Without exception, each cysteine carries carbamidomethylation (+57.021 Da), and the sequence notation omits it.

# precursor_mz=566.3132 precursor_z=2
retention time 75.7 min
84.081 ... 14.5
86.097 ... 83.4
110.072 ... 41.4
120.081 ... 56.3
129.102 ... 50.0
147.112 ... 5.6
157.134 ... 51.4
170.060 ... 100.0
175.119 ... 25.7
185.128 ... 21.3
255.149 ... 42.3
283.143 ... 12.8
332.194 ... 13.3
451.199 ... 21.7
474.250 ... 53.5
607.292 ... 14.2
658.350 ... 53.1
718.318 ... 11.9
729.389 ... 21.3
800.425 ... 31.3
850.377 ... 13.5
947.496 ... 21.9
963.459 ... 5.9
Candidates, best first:
1) ALFAAPKEER - 99%
Formula: C51H82N14O15 | Monoisotopic mass: 1130.6084 Da | Bonds covered: 5 of 9 | Residues whose order the peaks leave open: A1-L2, P6-E9
Annotated peaks: 175.119 is y1 +R, 658.350 is y5, 729.389 is y6 +A, 800.425 is y7 +A, 947.496 is y8 +F, 474.250 is y8^2+, 185.128 is b2 +AL, 332.194 is b3 +F, 157.134 is a2, 84.081 is K-NH3 immonium, 86.097 is L/I immonium, 120.081 is F immonium

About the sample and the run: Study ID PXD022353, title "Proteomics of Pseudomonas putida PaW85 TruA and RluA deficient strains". Species of origin: Pseudomonas putida KT2440. Sample conditions: strain: PaW85 (KT2440 isogenic); material: whole cells; genotype: wild type; medium: M9 glucose + casamino acids; time: mid-log phase. The enzyme used for digestion was trypsin. Acquisition was done on LTQ Orbitrap XL.